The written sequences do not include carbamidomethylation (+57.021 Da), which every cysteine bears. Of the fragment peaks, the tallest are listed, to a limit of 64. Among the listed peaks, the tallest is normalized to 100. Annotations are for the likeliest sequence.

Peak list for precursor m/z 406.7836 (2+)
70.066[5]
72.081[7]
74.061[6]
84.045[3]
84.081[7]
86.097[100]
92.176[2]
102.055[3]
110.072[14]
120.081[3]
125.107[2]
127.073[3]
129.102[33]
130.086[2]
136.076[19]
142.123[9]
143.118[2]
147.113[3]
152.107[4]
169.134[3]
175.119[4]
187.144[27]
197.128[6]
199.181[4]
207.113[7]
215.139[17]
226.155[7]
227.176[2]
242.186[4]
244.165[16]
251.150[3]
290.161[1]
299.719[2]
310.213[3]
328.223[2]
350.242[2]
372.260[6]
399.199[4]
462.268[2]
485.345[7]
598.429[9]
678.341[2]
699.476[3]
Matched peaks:
70.066: imm. P
74.061: imm. T
84.081: imm. K-NH3
86.097: imm. L/I
129.102: y1-H2O
130.086: y1-NH3
147.113: y1
187.144: a2
197.128: b2-H2O
199.181: LI-CO internal
215.139: b2
226.155: y2-H2O
227.176: LI internal
242.186: IK internal
244.165: y2
299.719: y5++
310.213: b3-H2O
328.223: b3
350.242: y6++
372.260: y3
485.345: y4
598.429: y5
699.476: y6
Candidates, best first:
- LTLIKPK | near certain
Calculated monoisotopic mass: 811.5531 Da
Precursor error: -0.6 ppm
Cleavages seen: 6 of 6
Taxon: Aliivibrio salmonicida
Measured neutral mass: 811.553 Da
Order not fixed by the main ion series: none

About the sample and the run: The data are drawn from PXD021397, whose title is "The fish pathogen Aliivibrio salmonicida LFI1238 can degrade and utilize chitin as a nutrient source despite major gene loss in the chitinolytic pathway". Species of origin: Aliivibrio salmonicida LFI1238. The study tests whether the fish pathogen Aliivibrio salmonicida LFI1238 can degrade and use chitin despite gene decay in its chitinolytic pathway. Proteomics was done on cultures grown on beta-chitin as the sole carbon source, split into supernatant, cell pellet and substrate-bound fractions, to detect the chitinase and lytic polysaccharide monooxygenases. Conditions of this sample: strain: LFI1238; medium: minimal medium with 1% beta-chitin as sole carbon source; time: mid-exponential phase. Cleavage enzyme: trypsin. Data were collected with HCD fragmentation on Q Exactive.